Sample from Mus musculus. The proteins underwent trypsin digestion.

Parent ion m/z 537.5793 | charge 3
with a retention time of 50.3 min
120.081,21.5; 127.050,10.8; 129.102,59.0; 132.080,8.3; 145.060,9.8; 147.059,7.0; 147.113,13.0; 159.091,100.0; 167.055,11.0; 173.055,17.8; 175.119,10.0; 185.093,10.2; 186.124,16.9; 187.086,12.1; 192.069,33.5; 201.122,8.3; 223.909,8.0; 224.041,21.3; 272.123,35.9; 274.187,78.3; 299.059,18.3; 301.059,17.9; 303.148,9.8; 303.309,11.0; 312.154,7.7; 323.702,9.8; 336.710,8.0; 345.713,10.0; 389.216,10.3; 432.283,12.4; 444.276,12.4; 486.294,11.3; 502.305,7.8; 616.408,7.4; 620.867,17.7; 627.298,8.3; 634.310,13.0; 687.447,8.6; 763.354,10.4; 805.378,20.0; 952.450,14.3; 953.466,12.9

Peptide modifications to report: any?
Yes, the peptide carries propionamide on C8.

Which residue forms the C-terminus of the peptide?
R (arginine).

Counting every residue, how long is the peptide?
Residue count: 13.

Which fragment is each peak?
  175.12 y1
  274.19 y2
  389.22 y3
  502.31 y4
  805.38 y6
  952.45 y7
  173.06 b2
  145.06 a2
  120.08 F immonium
  159.09 W immonium

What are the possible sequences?
DGWDGKFC[Propionamide]EIDVR [firm]

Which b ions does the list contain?
b2.

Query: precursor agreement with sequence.
The calculated m/z equals 537.5804; accordingly, the error equals -2.1 ppm.